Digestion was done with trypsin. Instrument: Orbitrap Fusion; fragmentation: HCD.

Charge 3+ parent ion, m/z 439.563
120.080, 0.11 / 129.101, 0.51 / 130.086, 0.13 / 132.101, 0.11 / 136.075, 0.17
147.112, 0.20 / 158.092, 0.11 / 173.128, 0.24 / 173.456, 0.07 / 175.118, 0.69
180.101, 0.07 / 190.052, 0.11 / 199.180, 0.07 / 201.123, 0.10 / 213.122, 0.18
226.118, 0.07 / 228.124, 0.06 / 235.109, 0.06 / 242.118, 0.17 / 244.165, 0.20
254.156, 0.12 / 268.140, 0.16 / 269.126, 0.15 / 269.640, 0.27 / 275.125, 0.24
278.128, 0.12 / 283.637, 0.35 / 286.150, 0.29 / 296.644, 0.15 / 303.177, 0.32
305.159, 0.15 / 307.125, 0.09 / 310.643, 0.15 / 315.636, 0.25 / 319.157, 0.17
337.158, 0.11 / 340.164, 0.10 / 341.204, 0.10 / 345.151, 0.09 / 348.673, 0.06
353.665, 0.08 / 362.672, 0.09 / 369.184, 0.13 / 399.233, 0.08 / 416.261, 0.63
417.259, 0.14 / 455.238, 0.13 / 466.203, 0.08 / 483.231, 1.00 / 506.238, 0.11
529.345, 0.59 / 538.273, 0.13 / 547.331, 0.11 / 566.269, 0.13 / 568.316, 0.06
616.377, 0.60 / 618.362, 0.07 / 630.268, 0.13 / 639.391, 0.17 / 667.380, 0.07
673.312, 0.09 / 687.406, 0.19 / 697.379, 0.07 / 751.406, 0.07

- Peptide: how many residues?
  The peptide has 11 residues.

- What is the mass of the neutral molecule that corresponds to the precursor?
  Applying (m/z − 1.00728) × 3 yields 1315.667 Da.

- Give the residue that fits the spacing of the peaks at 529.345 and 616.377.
  The spacing comes out at 87.032. That corresponds to serine (S), residue mass 87.032.

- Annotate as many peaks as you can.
  175.118 = y1 +R; 303.177 = y2 +Q; 416.261 = y3 +I; 529.345 = y4 +L; 616.377 = y5 +S; 687.406 = y6 +A; 254.156 = b2 +PR; 369.184 = b3 +D; 483.231 = b4 +N; 242.118 = b4++; 630.268 = b5 +M[Oxidation]; 315.636 = b5++; 158.092 = y1-NH3; 286.150 = y2-NH3; 399.233 = y3-NH3; 466.203 = b4-NH3; 566.269 = b5-CH4SO; 307.125 = b5-NH3++; 455.238 = a4; 173.128 = int(SL-CO); 201.123 = int(SL)

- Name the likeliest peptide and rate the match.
  PRDNM[Oxidation]ASLIQR (0.99)